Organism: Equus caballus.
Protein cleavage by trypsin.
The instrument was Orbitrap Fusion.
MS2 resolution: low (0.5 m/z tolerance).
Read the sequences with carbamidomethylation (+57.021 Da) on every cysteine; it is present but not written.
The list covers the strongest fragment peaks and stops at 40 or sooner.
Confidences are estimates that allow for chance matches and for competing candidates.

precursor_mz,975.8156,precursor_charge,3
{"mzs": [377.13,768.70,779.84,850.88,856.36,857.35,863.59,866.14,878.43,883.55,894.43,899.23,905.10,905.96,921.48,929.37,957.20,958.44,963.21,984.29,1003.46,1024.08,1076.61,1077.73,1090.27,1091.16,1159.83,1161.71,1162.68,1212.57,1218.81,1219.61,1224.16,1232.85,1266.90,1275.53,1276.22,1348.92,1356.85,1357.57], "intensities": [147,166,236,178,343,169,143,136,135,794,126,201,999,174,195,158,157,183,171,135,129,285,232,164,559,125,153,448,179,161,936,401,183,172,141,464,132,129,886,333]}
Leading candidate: NVYINGIM(ox)YSPVSNTNEKDIYSFLK
Estimated confidence: good
Modified residues: oxidation on M8; Formula: C132H201N31O42S; Monoisotopic mass: 2924.4266 Da; Precursor error: -0.6 ppm; Bond coverage: 10 of 24; Source protein: Alpha-2-macroglobulin (A2M, F6RI47); Residues: 649-673
Peak identities:
905.10,y23+++
1218.81,y21++
1356.85,y23++
883.55,b16-H2O++
1275.53,y22++
1161.71,y20++
1357.57,y11
779.84,y13++
1076.61,y18++
921.48,b8 or y16++
957.20,b17++
377.13,b3
878.43,y15++
1003.46,y17++